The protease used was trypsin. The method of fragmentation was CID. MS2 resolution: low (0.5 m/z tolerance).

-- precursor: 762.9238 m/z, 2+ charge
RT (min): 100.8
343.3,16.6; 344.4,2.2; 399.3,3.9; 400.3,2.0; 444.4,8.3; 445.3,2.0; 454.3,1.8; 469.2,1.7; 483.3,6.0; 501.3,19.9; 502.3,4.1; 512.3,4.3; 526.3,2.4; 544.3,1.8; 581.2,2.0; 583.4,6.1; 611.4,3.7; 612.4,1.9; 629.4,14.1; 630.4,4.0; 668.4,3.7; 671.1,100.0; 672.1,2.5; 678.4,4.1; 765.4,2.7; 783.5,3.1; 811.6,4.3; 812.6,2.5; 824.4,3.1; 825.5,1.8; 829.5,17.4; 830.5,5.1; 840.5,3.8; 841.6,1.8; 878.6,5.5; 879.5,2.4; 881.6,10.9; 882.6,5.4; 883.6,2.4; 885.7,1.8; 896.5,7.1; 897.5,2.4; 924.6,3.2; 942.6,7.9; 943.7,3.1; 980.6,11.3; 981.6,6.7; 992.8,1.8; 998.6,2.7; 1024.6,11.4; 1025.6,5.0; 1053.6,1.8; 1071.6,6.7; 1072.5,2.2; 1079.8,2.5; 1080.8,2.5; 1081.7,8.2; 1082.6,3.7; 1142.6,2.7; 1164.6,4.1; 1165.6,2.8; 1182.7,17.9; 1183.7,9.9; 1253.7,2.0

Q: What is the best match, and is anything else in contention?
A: ALPTAELSLQGTPAR
ID confidence: near certain

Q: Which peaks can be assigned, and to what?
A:
y3	343.3
y4	444.4
y4 13C	445.3
b5	454.3
y5-H2O	483.3
y5	501.3
y5 13C	502.3
b6	583.4
y6-H2O	611.4
y6	629.4
y6 13C	630.4
a7	668.4
y13²⁺	671.1
b7-H2O	678.4
b8-H2O	765.4
b8	783.5
y8-H2O	811.6
y8-H2O 13C	812.6
y8	829.5
y8 13C	830.5
b9-H2O	878.6
b9-H2O 13C	879.5
b9	896.5
b9 13C	897.5
y9-H2O	924.6
y9	942.6
y9 13C	943.7
b10	1024.6
b10 13C	1025.6
y10	1071.6
y10 13C	1072.5
b11	1081.7
b11 13C	1082.6
y11	1142.6
b12-H2O	1164.6
b12	1182.7
b12 13C	1183.7

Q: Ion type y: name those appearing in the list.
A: y3, y4, y5, y6, y8, y9, y10, y11 and y13.

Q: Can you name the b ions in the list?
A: b5, b6, b8, b9, b10, b11 and b12.

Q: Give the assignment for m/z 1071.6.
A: The peak at m/z 1071.6 is assigned to y10, which represents the last 10 residues (ELSLQGTPAR), charge 1+.

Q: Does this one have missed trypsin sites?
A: No missed sites.